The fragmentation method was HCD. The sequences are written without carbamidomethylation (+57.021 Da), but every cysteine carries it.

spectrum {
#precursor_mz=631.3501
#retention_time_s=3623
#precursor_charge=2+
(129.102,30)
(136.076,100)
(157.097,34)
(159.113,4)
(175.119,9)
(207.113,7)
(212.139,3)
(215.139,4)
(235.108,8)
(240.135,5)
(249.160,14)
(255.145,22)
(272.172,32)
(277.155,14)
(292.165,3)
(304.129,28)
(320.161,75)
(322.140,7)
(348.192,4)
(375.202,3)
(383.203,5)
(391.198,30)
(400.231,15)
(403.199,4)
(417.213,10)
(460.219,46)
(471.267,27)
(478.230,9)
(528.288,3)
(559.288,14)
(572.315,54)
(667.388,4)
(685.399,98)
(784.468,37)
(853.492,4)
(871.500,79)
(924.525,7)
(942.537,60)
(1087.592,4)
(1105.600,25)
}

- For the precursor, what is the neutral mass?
  A neutral mass of 1260.686 Da follows from (m/z − 1.00728) × 2.

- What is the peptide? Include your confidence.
  [Carbamyl]-LYASVLTAQPR [99%]

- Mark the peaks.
  129.102 [a1], 136.076 [immonium Y], 157.097 [b1], 175.119 [y1], 207.113 [int YA-28], 215.139 [int LT], 235.108 [int YA], 255.145 [y2-17], 272.172 [y2], 292.165 [a2], 304.129 [int YAS-18], 320.161 [b2], 322.140 [int YAS], 383.203 [y3-17], 391.198 [b3], 400.231 [y3], 460.219 [b4-18], 471.267 [y4], 478.230 [b4], 559.288 [b5-18], 572.315 [y5], 667.388 [y6-18], 685.399 [y6], 784.468 [y7], 853.492 [y8-18], 871.500 [y8], 924.525 [y9-18], 942.537 [y9], 1105.600 [y10]

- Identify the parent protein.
  Elongation factor 2 (EEF2, P13639), residues 729 to 739.